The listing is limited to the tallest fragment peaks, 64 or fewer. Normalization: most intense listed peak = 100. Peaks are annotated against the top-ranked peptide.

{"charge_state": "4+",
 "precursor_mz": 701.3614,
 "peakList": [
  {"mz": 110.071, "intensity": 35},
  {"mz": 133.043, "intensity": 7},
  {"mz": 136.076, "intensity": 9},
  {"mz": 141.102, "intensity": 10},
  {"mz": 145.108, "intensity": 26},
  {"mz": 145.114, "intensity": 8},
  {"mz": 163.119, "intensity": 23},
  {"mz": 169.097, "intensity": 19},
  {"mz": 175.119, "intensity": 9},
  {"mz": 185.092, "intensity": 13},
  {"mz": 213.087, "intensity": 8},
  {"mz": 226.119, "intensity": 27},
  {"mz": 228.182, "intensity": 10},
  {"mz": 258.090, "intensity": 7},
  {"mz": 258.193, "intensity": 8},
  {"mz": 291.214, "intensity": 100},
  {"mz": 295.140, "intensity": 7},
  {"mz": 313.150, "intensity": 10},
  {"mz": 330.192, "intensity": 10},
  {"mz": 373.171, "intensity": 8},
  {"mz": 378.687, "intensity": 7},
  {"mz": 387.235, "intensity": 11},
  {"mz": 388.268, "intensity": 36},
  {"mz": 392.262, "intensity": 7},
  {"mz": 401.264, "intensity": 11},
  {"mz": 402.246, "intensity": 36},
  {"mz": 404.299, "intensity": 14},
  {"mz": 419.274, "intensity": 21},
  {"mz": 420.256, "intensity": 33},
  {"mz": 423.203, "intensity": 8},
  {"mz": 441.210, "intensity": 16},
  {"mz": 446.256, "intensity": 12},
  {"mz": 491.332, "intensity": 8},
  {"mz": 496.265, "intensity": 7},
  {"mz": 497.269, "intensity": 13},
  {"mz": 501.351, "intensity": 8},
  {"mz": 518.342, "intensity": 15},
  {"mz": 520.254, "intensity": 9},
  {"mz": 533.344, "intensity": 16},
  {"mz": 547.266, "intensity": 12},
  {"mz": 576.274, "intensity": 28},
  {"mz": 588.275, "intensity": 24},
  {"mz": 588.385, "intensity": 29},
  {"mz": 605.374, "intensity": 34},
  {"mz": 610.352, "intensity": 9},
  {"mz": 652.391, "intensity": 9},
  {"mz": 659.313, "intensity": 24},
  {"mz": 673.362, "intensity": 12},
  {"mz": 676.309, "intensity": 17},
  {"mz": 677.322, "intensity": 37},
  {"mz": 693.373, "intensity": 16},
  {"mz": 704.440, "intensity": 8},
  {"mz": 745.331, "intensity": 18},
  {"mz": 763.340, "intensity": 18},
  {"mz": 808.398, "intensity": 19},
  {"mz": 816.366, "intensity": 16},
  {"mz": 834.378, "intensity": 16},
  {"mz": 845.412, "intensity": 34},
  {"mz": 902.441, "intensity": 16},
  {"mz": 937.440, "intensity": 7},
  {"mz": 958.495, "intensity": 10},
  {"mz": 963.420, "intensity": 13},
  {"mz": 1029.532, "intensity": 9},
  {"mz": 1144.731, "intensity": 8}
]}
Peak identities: {"y1 +K[iTRAQ4plex]": 291.214, "y2 +Q": 419.274, "y3 +V": 518.342, "y4 +S": 605.374, "y5 +V": 704.440, "y8²⁺ +DSS": 497.269, "b4": 576.274, "b5 +T": 677.322, "b7 +PA": 845.412, "b8 +I": 958.495, "b9 +A": 1029.532, "y2-H2O": 401.264, "y2-NH3": 402.246, "y6-H2O²⁺": 387.235, "b5-H2O": 659.313, "int(PQS-H2O)": 295.140, "int(PQS)": 313.150, "int(PQSQ)": 441.210, "intact tag": 145.108}
Shortlist:
* [iTRAQ4plex]-DSTQTPAIAPQSQPAATDSSVSVQK[iTRAQ4plex]: 0.90
Modifications: an iTRAQ 4-plex tag on the N-terminus and an iTRAQ 4-plex tag on K25
Molecular formula: C112[13C]6H196N32[15N]2O44
Monoisotopic mass: 2801.4287 Da
Precursor mass error: -4.3 ppm
Explained intensity: 42%
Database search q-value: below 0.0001
Source protein: Carnitine O-palmitoyltransferase 2, mitochondrial (Cpt2, P52825)
Species: Mus musculus
Order not fixed by the main ion series: D1-Q4, P6-A7, P10-T17, D18-S20

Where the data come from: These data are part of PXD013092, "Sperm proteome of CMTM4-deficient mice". Species of origin: Mus musculus. Protease for the digest: trypsin. The instrument in this experiment was Q Exactive.